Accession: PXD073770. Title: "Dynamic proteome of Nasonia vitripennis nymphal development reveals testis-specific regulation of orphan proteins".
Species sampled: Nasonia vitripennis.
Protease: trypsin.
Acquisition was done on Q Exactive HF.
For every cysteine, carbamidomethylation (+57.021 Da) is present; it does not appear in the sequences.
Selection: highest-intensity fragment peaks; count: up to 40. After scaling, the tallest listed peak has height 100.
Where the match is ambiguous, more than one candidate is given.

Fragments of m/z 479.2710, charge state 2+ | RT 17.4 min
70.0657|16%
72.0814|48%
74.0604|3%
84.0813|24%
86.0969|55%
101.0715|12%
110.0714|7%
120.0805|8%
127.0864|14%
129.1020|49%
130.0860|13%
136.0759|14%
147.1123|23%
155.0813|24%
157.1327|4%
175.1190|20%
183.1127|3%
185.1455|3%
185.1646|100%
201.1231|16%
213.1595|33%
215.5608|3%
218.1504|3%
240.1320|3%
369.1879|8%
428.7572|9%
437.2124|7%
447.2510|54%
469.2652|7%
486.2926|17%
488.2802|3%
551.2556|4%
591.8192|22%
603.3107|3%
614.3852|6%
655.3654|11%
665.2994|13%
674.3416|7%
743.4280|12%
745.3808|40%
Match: VIAADQNVK
Probability correct: 0.99
PTMs: none
Calculated monoisotopic mass: 956.5291 Da
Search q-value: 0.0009
Protein: (3R)-3-hydroxyacyl-CoA dehydrogenase (A0A7M7QZZ2)
Residues: 35-43
Neutral mass: 956.527 Da
Order not shown by the fragments: V1-I2, Q6-V8
What each peak is: y1 147.1123, y4 488.2802, y5 603.3107, y6 674.3416, y7 745.3808, b2 213.1595, y1-H2O 129.1020, y1-NH3 130.0860, a2 185.1646, imm V 72.0814, imm K-NH3 84.0813, imm L/I 86.0969, imm Q 101.0715